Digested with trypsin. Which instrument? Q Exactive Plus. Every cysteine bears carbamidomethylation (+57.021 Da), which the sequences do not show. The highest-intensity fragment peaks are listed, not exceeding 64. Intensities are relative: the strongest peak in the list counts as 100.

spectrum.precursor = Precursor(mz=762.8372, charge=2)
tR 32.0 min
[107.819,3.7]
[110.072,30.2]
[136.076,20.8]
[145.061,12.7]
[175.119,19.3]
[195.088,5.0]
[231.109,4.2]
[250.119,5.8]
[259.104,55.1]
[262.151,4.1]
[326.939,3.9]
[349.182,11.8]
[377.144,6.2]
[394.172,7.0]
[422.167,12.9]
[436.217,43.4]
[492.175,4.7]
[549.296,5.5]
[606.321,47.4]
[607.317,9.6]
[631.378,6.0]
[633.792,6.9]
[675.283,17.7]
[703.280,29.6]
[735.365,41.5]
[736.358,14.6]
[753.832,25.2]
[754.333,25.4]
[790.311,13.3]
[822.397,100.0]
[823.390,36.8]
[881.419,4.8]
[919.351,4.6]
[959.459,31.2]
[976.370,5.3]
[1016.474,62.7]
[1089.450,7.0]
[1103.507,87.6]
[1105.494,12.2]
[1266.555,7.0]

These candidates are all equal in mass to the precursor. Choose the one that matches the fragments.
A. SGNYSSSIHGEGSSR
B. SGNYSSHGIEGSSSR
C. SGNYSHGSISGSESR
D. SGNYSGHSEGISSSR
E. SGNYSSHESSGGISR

D: SGNYSGHSEGISSSR.

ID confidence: 99%
Matched peaks:
* 175.119 = y1
* 262.151 = y2
* 349.182 = y3
* 436.217 = y4
* 549.296 = y5
* 606.321 = y6
* 735.365 = y7
* 822.397 = y8
* 959.459 = y9
* 1016.474 = y10
* 1103.507 = y11
* 633.792 = y12^2+
* 145.061 = b2
* 259.104 = b3
* 422.167 = b4
* 703.280 = b7
* 790.311 = b8
* 919.351 = b9
* 976.370 = b10
* 1089.450 = b11
* 492.175 = b5-NH3
* 231.109 = a3
* 394.172 = a4
* 675.283 = a7
* 753.832 = prec-H2O^2+
* 754.333 = prec-NH3^2+
* 195.088 = internal GH
* 110.072 = Imm-H
* 136.076 = Imm-Y